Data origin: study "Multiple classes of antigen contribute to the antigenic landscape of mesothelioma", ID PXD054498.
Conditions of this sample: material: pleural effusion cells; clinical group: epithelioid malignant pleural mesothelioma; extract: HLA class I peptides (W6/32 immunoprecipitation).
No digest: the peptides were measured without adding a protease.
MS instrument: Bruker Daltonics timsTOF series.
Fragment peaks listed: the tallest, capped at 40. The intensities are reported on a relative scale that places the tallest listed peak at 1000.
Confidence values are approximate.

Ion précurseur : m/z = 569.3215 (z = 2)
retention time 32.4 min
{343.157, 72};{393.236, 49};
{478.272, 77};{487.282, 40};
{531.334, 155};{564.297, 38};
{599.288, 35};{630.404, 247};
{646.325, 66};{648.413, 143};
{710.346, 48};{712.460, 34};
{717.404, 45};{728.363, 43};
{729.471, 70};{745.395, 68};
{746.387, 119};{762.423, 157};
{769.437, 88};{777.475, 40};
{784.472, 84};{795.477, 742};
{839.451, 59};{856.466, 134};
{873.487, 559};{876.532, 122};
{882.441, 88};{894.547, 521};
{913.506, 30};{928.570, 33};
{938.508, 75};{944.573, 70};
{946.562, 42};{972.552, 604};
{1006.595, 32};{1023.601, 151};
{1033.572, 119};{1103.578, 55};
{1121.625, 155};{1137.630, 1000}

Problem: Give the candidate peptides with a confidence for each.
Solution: NEVFRVKVF
ID confidence: high

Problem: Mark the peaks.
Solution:
  648.413 y5
  795.477 y6
  894.547 y7
  1023.601 y8
  343.157 b3
  646.325 b5
  745.395 b6
  873.487 b7
  972.552 b8
  728.363 b6-NH3
  856.466 b7-NH3
  478.272 b8-NH3(2+)
  717.404 a6
  1137.630 prec
  531.334 internal FRVK

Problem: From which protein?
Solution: Gamma-interferon-inducible protein 16 (IFI16, Q16666), residues 608 to 616.

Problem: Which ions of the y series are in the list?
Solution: y5, y6, y7 and y8.